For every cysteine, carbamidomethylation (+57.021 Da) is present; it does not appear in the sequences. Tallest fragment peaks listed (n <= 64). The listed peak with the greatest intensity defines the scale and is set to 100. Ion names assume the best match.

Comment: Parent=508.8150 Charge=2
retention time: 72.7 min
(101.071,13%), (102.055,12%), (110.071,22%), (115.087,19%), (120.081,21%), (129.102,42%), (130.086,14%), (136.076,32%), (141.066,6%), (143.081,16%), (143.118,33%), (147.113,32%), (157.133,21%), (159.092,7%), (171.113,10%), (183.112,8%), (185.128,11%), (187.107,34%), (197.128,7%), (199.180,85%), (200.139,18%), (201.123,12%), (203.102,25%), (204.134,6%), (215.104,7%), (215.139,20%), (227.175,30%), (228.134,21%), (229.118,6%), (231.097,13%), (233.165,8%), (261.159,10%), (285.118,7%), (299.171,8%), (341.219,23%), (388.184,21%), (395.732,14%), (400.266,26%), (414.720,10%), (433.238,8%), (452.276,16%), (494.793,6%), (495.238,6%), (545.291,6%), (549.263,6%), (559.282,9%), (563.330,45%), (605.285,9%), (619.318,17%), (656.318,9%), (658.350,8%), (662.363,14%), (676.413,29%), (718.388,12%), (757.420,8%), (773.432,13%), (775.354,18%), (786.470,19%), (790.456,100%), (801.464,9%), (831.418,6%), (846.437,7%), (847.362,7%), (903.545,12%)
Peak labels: y1 at 147.113, y3 at 400.266, y4 at 563.330, y5 at 676.413, y6 at 790.456, y6++ at 395.732, y7 at 903.545, y7++ at 452.276, b2 at 227.175, b3 at 341.219, y1-H2O at 129.102, y1-NH3 at 130.086, y6-NH3 at 773.432, a2 at 199.180, int. LN-CO at 200.139, int. LN at 228.134, imm. Y at 136.076
Interpretation: LLNLYPRK
Estimated confidence: 0.99
Modified residues: none | Calculated mass: 1015.6179 Da | Precursor mass error: -2.4 ppm | Backbone bonds with an ion: 6 of 7 | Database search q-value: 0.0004 | Residues whose order the peaks leave open: P6-R7

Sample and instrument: Species sampled: Homo sapiens. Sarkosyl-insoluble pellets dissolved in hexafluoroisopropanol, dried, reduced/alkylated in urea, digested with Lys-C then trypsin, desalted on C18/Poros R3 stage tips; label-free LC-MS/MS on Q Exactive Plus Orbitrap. Sample conditions: material: brain; extract: sarkosyl-insoluble fraction; method: label-free LC-MS/MS, Q Exactive Plus. The digest was prepared with trypsin. Fragmented using HCD.